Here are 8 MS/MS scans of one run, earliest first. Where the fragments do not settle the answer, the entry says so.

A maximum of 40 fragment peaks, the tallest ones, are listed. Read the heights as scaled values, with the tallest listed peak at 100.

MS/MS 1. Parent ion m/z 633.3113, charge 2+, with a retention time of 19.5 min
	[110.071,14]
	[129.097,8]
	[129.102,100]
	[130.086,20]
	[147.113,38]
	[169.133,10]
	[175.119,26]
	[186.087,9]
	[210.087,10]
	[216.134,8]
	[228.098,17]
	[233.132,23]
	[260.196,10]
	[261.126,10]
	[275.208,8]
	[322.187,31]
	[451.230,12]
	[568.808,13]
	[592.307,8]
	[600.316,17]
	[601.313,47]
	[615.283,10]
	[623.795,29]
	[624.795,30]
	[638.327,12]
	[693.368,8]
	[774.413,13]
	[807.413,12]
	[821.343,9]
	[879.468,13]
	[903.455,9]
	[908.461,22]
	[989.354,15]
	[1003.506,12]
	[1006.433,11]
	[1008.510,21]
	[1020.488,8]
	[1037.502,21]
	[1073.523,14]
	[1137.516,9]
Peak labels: 147.113 [y1 +K]; 260.196 [y2 +L]; 774.413 [y8]; 903.455 [y9 +E]; 1137.516 [y11 +SM(+15.99)]; 216.134 [b2 +KS]; 821.343 [b8]; 1006.433 [b10 +AN]; 129.102 [y1-H2O]; 130.086 [y1-NH3]; 1073.523 [y11-CH4SO]; 601.313 [prec-CH4SO²⁺]; 624.795 [prec-NH3²⁺]
Proposed peptides:
* KSM(+15.99)ESGANANLK, 0.99
PTMs: oxidation on M3; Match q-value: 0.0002; From protein: MotA/TolQ/ExbB proton channel family protein (CLI71_07610, A0A0H5B5E1); Residues the ladder does not order: S5-N8, A9-N10

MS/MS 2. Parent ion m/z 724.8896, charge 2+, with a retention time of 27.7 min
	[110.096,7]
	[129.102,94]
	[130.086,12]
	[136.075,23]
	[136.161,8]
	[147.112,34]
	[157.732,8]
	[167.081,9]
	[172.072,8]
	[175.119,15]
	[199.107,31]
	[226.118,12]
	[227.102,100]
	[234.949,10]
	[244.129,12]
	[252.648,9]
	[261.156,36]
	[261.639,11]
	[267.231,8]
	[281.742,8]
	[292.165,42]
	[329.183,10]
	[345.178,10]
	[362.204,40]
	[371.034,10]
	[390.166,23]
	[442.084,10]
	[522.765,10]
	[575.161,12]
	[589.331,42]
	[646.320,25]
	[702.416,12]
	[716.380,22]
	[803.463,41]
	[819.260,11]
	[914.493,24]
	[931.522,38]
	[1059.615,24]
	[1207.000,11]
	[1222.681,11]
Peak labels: 147.112 [y1 +K]; 261.156 [y2 +N]; 362.204 [y3 +T]; 589.331 [y6 +GGI]; 702.416 [y7 +I]; 803.463 [y8 +T]; 931.522 [y9 +Q]; 1059.615 [y10 +K]; 1222.681 [y11 +Y]; 227.102 [b2 +(+26.02)-AE]; 390.166 [b3 +Y]; 646.320 [b5 +KQ]; 129.102 [y1-H2O]; 130.086 [y1-NH3]; 244.129 [y2-NH3]; 345.178 [y3-NH3]; 914.493 [y9-NH3]; 199.107 [a2]; 716.380 [prec-NH3²⁺]; 292.165 [YK internal]; 329.183 [ITN internal]; 136.075 [Y immonium]
Proposed peptides:
* (+26.02)-AEYKQTIGGITNK, 0.90
PTMs: an acetaldehyde adduct on the N-terminus; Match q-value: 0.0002; From protein: Outer membrane protein beta-barrel domain-containing protein (CTM62_11425, A0A2D3L9X3); Residues the ladder does not order: A1-E2, G8-I10

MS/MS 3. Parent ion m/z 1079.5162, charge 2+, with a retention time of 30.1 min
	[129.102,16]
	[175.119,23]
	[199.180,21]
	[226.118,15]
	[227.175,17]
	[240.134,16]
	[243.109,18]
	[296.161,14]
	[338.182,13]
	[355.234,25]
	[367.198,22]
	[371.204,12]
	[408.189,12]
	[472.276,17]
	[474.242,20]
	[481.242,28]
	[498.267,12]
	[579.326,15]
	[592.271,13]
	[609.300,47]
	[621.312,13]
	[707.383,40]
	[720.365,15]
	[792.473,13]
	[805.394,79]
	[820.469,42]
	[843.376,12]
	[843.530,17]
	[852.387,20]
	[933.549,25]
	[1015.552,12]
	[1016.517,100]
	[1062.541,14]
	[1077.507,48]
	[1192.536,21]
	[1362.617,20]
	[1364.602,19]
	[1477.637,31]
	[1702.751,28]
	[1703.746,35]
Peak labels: 175.119 [y1 +R]; 474.242 [y4 +GNQ]; 621.312 [y5 +F]; 805.394 [y7 +PS]; 1077.507 [y10 +GSQ]; 1192.536 [y11 +N(+0.98)]; 1477.637 [y14 +NGN]; 1702.751 [y16 +PQ]; 227.175 [b2 +II]; 355.234 [b3 +Q]; 199.180 [a2]; 1703.746 [y16 iso1]
Proposed peptides:
* IIQTPQNGNN(+0.98)GSQPSFGNQR, 0.55
* IIQTPQN(+0.98)GNNGSQPSFGNQR, 0.45

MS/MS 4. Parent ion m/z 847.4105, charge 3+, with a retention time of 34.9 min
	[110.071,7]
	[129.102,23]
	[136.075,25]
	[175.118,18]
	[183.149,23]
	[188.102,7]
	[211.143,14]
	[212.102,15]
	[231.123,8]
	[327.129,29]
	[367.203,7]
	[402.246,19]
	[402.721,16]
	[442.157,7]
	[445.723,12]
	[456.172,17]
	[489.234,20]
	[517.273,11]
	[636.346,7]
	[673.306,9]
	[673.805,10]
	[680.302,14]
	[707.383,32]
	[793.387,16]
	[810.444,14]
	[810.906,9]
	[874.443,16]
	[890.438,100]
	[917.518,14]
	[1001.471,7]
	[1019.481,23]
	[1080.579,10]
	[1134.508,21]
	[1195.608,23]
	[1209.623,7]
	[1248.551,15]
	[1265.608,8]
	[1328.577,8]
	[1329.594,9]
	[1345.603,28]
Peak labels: 175.118 [y1 +R]; 402.246 [y3 +NI]; 517.273 [y4 +D]; 680.302 [y5 +M(+31.99)]; 793.387 [y6 +L]; 890.438 [y7 +P]; 445.723 [y7²⁺]; 1019.481 [y8 +E]; 1134.508 [y9 +D]; 1248.551 [y10 +N]; 1345.603 [y11 +P]; 673.306 [y11²⁺]; 636.346 [b5]; 707.383 [b6 +A]; 402.721 [b7²⁺ +P]; 917.518 [b8 +I]; 1080.579 [b9 +Y]; 1195.608 [b10 +D]; 1001.471 [y8-H2O]; 1328.577 [y11-NH3]; 183.149 [PI-CO internal]; 211.143 [PI internal]; 212.102 [PN internal]; 327.129 [DPN internal]; 442.157 [DPND internal]; 456.172 [PNDE internal]; 489.234 [PIYD internal]; 110.071 [H immonium]; 136.075 [Y immonium]; 673.805 [y11²⁺ iso1]
Proposed peptides:
* KHEIQAPIYDPNDEPLM(+31.99)DNIR, 0.90
PTMs: dioxidation on M17; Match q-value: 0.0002; Residues the ladder does not order: K1-Q5, N19-I20

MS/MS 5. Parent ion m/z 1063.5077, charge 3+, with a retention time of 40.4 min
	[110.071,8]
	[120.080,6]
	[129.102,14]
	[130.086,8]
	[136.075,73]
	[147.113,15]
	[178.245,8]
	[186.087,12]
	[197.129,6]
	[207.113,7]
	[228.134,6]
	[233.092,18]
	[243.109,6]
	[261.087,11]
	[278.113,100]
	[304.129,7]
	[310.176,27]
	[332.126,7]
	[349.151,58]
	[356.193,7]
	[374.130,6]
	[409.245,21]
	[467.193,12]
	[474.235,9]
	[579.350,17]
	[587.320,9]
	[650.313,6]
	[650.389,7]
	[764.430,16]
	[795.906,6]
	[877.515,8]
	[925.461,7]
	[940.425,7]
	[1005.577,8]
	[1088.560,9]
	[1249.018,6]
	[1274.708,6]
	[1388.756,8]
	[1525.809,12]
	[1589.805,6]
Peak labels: 147.113 [y1 +K]; 310.176 [y2 +Y]; 409.245 [y3 +V]; 579.350 [y5 +GI]; 650.389 [y6 +A]; 764.430 [y7 +N]; 877.515 [y8 +L]; 1005.577 [y9 +Q]; 1589.805 [y14]; 1088.560 [y19²⁺]; 278.113 [b2 +YN]; 349.151 [b3 +A]; 129.102 [y1-H2O]; 130.086 [y1-NH3]; 1274.708 [y12-CH4SO]; 1388.756 [y13-CH4SO]; 1525.809 [y14-CH4SO]; 261.087 [b2-NH3]; 332.126 [b3-NH3]; 186.087 [NA internal]; 197.129 [PV internal]; 228.134 [NI internal]; 243.109 [NAG internal]; 356.193 [QLN internal]; 374.130 [SNGD internal]; 474.235 [PVYN internal]; 587.320 [PVYNI internal]; 110.071 [H immonium]; 136.075 [Y immonium]
Proposed peptides:
* YNAYSNGDQPVYNIHNSM(+15.99)VQLNAGIVYK, 0.85
PTMs: oxidation on M18; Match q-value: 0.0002; Residues the ladder does not order: Y1-N2, Y4-Q9, P10-I14, H15-V19, G24-I25

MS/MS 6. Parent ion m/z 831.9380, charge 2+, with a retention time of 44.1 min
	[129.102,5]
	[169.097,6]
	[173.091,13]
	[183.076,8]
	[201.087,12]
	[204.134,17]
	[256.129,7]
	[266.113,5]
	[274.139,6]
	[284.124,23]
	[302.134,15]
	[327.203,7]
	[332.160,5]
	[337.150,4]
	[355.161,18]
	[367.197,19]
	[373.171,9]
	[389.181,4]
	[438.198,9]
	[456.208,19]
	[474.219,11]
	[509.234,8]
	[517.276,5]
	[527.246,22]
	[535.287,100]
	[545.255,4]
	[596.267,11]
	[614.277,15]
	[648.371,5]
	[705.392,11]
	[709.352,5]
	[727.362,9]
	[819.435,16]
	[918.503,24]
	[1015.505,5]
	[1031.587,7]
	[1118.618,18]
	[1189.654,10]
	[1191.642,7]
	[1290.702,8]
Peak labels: 204.134 [y2 +GK]; 367.197 [y3 +Y]; 535.287 [y5 +PA]; 648.371 [y6 +L]; 705.392 [y7 +G]; 819.435 [y8 +N]; 918.503 [y9 +V]; 1031.587 [y10 +I]; 1118.618 [y11 +S]; 1189.654 [y12 +A]; 1290.702 [y13 +T]; 201.087 [b2 +(+42.01)-SA]; 302.134 [b3 +T]; 373.171 [b4 +A]; 474.219 [b5 +T]; 545.255 [b6 +A]; 1015.505 [b11]; 129.102 [y1-H2O]; 183.076 [b2-H2O]; 284.124 [b3-H2O]; 355.161 [b4-H2O]; 456.208 [b5-H2O]; 527.246 [b6-H2O]; 614.277 [b7-H2O]; 727.362 [b8-H2O]; 173.091 [a2]; 274.139 [a3]; 169.097 [PA internal]; 327.203 [IVN internal]; 332.160 [PAY internal]; 389.181 [PAYG internal]
Proposed peptides:
* (+42.01)-SATATASIVNGLPAYGK, 0.85
PTMs: acetylation on the N-terminus; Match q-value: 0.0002; Residues the ladder does not order: S1-A2, P13-A14, G16-K17

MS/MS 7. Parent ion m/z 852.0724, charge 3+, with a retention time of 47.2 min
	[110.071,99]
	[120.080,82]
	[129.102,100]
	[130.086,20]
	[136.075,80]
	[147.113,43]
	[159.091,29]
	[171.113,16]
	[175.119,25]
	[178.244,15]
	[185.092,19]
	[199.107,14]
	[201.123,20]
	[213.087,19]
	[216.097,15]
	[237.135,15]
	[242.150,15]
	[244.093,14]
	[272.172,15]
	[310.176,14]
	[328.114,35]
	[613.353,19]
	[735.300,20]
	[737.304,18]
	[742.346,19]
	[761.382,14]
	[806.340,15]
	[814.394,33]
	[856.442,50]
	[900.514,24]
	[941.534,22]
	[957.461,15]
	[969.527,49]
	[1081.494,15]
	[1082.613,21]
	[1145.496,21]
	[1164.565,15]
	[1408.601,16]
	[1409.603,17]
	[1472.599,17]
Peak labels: nothing assigned
Proposed peptides: unknown

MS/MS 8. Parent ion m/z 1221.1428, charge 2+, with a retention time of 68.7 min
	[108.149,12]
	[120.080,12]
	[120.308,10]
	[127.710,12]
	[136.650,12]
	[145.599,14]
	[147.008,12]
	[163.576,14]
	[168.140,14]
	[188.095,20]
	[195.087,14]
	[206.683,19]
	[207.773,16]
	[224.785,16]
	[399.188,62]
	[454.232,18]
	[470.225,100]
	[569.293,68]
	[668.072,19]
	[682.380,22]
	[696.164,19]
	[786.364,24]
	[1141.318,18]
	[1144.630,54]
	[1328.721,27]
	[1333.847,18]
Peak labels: 1144.630 [y10]; 399.188 [b3 +(+42.01)-IEN]; 470.225 [b4 +A]; 569.293 [b5 +V]; 682.380 [b6 +L]
Proposed peptides:
* (+42.01)-IENAVLSALENTPPELYADIVK, 0.40

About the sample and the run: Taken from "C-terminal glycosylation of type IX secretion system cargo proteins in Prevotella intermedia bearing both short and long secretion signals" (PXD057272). Source organism: Prevotella intermedia ATCC 25611 = DSM 20706. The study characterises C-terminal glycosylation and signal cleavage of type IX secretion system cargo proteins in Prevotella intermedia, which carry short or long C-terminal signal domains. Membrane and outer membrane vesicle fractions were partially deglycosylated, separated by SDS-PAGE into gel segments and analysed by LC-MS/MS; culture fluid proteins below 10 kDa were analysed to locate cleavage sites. Proteolysis: trypsin. The data come from Orbitrap Fusion Lumos.